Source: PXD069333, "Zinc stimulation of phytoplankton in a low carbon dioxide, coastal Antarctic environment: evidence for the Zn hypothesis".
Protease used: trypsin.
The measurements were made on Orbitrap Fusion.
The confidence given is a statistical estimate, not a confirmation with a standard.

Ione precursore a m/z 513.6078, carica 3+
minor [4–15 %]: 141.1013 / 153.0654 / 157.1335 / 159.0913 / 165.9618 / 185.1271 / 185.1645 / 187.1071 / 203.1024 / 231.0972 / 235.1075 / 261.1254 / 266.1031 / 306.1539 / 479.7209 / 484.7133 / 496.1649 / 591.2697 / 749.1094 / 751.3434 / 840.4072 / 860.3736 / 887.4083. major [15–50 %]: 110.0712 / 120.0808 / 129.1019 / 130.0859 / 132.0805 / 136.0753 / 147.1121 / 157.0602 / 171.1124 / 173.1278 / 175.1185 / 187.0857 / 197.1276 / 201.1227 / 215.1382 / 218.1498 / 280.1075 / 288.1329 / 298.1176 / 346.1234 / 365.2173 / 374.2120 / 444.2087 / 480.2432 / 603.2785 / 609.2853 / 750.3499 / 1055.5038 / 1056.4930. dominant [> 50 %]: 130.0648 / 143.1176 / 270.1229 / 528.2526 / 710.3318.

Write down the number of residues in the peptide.
Its length is 14 residues.

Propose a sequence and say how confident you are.
AVITVPAHFNDAQR
Estimated confidence: almost certain

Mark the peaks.
175.1185: y1 +R; 374.2120: y3 +AQ; 603.2785: y5 +ND; 750.3499: y6 +F; 887.4083: y7 +H; 444.2087: y7 2+; 479.7209: y8 2+ +A; 1055.5038: y9 +P; 528.2526: y9 2+; 171.1124: b2 +AV; 143.1176: a2; 306.1539: PAH internal; 110.0712: imm. H; 120.0808: imm. F

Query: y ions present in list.
y1, y3, y5, y6, y7, y8 and y9.

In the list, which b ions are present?
b2.

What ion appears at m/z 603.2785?
m/z 603.2785 represents y5, namely the last 5 residues (NDAQR), charge 1+.